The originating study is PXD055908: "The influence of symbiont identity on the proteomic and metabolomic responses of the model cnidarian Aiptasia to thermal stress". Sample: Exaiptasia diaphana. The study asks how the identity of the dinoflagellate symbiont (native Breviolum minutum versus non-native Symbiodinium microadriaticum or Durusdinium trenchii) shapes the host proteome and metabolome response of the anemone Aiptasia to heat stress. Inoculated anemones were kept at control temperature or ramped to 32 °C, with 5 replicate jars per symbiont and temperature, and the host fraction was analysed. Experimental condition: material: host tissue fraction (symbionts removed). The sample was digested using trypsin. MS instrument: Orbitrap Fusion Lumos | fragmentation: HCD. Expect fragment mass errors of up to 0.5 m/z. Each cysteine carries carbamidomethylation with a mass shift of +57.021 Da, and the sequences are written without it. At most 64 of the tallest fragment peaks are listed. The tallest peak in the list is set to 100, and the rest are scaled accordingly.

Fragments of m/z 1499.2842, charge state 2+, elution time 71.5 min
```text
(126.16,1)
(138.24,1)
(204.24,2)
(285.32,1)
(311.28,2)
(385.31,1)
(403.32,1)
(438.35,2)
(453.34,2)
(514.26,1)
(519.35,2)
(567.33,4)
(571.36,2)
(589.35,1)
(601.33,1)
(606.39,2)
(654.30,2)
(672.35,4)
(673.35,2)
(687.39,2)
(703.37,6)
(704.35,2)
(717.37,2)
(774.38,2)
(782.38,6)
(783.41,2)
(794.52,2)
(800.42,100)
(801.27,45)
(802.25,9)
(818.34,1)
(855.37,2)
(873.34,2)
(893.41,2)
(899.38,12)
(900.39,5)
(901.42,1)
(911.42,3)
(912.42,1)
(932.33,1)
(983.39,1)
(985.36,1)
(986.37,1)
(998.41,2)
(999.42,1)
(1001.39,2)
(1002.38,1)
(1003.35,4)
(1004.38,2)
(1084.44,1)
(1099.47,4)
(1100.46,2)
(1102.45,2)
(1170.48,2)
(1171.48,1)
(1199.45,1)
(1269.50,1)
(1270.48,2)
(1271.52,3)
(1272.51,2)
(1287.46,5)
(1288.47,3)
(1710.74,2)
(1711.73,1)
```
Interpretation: VGQPASFSVQTNAPVGSVTATVVPPSGVESK
Probability: 0.99
Chemical formula: C131H213N35O45
Theoretical neutral mass: 2996.5455 Da
Backbone bonds with an ion: 11 of 30
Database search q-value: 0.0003
From protein: Calponin-homology (CH) domain-containing protein (A0A913WYH0)
Location: 2962-2992
Species: Exaiptasia diaphana
Fragment ions: 519.35 (y5); 703.37 (y7); 800.42 (y8); 899.38 (y9); 998.41 (y10); 1099.47 (y11); 1271.52 (y13); 687.39 (b7); 873.34 (b9); 1001.39 (b10); 1287.46 (b13); 782.38 (y8-H2O); 855.37 (b9-H2O); 704.35 (y7 13C); 783.41 (y8-H2O 13C); 801.27 (y8 13C); 900.39 (y9 13C); 999.42 (y10 13C); 1002.38 (b10 13C); 1100.46 (y11 13C); 1272.51 (y13 13C); 1288.47 (b13 13C)